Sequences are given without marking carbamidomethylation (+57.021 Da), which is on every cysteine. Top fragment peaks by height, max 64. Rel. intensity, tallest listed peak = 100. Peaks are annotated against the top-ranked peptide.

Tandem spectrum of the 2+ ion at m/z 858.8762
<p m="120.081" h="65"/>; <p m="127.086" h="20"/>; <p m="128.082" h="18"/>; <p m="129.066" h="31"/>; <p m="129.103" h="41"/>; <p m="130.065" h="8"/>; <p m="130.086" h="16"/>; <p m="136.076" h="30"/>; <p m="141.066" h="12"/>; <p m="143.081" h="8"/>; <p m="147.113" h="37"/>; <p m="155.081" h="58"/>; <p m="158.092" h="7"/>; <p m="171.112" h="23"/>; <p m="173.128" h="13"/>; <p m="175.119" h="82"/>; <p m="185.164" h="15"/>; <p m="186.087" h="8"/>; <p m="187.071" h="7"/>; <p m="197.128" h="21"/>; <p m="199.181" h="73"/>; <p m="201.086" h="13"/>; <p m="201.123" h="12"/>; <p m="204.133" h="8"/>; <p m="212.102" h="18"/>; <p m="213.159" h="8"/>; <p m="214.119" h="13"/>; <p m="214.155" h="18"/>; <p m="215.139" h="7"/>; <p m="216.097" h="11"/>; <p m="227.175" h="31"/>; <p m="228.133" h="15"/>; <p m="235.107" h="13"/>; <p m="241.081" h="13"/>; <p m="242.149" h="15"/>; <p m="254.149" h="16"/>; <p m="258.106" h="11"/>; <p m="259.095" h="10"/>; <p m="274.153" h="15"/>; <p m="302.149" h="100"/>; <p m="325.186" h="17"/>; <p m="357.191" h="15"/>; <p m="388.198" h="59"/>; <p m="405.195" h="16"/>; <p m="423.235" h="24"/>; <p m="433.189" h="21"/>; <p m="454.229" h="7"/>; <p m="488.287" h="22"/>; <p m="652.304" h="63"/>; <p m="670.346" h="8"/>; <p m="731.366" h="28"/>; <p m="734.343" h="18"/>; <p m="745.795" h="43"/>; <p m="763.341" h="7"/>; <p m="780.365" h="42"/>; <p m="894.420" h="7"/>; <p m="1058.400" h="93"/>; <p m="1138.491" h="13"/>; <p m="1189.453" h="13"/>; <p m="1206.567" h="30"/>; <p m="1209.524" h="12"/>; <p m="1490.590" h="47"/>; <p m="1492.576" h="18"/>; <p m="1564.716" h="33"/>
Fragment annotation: y1 at 175.119; y10 at 1206.567; b2 at 235.107; y1-NH3 at 158.092; imm(F) at 120.081; imm(Y) at 136.076
Assignment: YAM(ox)EPEEFDSDVLR
Assignment confidence: 0.60

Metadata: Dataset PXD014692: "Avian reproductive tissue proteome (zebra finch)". The sample under study is from Taeniopygia guttata. Proteins were cut into peptides with trypsin. Note that the data were acquired on Q Exactive with HCD fragmentation.